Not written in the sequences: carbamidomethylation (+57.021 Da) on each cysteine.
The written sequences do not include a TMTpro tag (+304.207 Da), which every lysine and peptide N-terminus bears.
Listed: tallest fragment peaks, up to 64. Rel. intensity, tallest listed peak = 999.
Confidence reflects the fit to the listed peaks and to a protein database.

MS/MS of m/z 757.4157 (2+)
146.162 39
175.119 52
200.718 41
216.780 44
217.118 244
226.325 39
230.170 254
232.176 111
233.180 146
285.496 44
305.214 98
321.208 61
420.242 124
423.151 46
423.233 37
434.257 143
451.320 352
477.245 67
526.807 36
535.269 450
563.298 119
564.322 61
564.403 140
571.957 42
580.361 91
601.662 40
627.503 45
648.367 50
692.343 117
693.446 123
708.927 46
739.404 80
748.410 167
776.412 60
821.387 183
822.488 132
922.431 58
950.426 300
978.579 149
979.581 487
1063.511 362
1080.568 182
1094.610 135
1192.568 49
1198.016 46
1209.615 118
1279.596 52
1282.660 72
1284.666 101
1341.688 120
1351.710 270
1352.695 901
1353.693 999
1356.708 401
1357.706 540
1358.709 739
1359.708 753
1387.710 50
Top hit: EEEEELK
Match confidence: weak
Other contenders: EEEEEIK (weak)
Leucine and isoleucine cannot be told apart here.
Precursor neutral mass: 1512.817 Da
Fragment matches for the leading candidate: y_1 = 451.320, y_2 = 564.403, y_3 = 693.446, y_4 = 822.488, y_6 = 1080.568, b_1 = 434.257, b_2 = 563.298, b_3 = 692.343, b_4 = 821.387, b_5 = 950.426, b_6 = 1063.511, a_5 = 922.431, parent-18^2+ = 748.410, intact tag = 305.214

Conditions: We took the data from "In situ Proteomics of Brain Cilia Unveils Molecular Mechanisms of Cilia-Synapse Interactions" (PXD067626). Sample species: Mus musculus. Conditions of this sample: extract: streptavidin-enriched biotinylated proteins; fraction: fraction 1. The proteins had been digested by trypsin. Fragmentation was carried out by HCD.